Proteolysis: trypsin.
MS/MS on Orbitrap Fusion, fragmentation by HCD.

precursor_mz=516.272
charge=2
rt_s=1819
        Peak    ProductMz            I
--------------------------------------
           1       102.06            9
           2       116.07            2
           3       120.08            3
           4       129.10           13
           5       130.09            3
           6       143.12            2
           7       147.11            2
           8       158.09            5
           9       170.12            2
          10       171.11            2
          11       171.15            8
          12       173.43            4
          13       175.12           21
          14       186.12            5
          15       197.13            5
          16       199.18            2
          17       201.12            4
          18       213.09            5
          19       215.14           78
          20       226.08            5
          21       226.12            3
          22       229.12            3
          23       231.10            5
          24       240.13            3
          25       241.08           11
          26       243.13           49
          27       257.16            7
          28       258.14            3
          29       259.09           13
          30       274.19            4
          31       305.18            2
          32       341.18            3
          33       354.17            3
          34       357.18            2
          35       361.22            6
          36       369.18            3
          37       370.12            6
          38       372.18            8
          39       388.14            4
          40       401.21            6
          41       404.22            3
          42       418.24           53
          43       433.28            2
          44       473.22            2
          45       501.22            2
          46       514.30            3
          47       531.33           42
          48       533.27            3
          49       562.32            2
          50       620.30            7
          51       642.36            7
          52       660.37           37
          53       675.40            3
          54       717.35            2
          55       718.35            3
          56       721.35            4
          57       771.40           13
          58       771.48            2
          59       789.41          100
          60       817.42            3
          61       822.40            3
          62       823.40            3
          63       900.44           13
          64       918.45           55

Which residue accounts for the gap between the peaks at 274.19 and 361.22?
The match is serine (S): gap 87.03, residue mass 87.03.

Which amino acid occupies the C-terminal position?
Arginine [R].

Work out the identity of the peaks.
ion	m/z
y1 +R	175.12
y2 +V	274.19
y3 +S	361.22
y4 +G	418.24
y5 +L	531.33
y6 +E	660.37
y7 +E	789.41
y8 +E	918.45
b2 +IE	243.13
b3 +E	372.18
b4 +E	501.22
y1-NH3	158.09
y2-NH3	257.16
y4-NH3	401.21
y5-NH3	514.30
y6-H2O	642.36
y7-H2O	771.40
y8-H2O	900.44
b3-H2O	354.17
a2	215.14
a4	473.22
int. LG-CO	143.12
int. LG	171.11
int. EE-CO	231.10
int. LGS-H2O	240.13
int. EE-H2O	241.08
int. LGS	258.14
int. EE	259.09
int. EEE-H2O	370.12
int. EEE	388.14
E immonium	102.06

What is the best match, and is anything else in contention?
IEEELGSVR - confident, 99%

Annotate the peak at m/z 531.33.
m/z 531.33 represents y5, namely the last 5 residues (LGSVR), charge 1+.

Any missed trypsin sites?
There are none.

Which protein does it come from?
phosphopyruvate hydratase (BVRB_5g113760, A0A0J8CFG6, Beta vulgaris), residues 463 to 471.